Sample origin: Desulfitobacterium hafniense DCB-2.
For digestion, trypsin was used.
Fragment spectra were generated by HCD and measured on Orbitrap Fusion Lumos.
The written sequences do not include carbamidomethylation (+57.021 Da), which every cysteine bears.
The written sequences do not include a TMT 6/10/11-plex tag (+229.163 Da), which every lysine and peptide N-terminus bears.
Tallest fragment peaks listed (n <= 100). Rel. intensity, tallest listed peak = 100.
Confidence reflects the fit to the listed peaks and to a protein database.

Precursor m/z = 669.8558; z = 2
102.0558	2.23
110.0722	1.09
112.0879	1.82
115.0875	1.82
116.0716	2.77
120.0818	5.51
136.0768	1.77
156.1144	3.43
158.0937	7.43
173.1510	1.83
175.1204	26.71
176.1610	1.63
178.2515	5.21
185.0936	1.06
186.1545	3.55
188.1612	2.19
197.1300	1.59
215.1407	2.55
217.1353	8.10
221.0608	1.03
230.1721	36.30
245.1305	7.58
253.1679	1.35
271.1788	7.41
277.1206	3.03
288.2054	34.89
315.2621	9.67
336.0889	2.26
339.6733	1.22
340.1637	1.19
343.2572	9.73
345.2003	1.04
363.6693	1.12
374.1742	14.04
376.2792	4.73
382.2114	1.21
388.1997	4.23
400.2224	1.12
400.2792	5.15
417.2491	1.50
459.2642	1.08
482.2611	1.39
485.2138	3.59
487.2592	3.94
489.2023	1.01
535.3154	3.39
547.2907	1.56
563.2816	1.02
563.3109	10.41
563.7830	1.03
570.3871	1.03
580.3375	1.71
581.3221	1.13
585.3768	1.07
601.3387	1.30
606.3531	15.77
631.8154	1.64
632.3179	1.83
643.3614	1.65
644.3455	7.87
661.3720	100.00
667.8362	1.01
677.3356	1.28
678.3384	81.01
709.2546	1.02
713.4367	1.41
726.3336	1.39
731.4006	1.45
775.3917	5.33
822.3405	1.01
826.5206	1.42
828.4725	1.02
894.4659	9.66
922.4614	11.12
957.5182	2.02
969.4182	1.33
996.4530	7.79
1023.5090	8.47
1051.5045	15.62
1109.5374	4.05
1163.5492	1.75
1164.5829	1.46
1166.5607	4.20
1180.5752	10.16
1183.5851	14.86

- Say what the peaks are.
  102.06  Imm-E
112.09  Imm-R-NH3
120.08  Imm-F
158.09  y1-NH3
175.12  y1
217.14  int PF-CO
221.06  int GM[Dioxidation]
230.17  cleaved tag
245.13  int PF
271.18  y2-NH3
277.12  int FE
288.21  y2
315.26  a1
336.09  int GM[Dioxidation]D
343.26  b1
374.17  int PFE
400.22  y3-NH3
400.28  b2
417.25  y3
487.26  int PFEL
489.20  int DPFE
535.32  a3
547.29  y4-NH3
563.31  b3
643.36  y5-H2O
644.35  y5-NH3
661.37  y5
678.34  b4
775.39  b5
894.47  a6
922.46  b6
996.45  y8
1023.51  a7
1051.50  b7
1164.58  b8

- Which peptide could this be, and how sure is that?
  LGM[Dioxidation]DPFELR - probable, 90%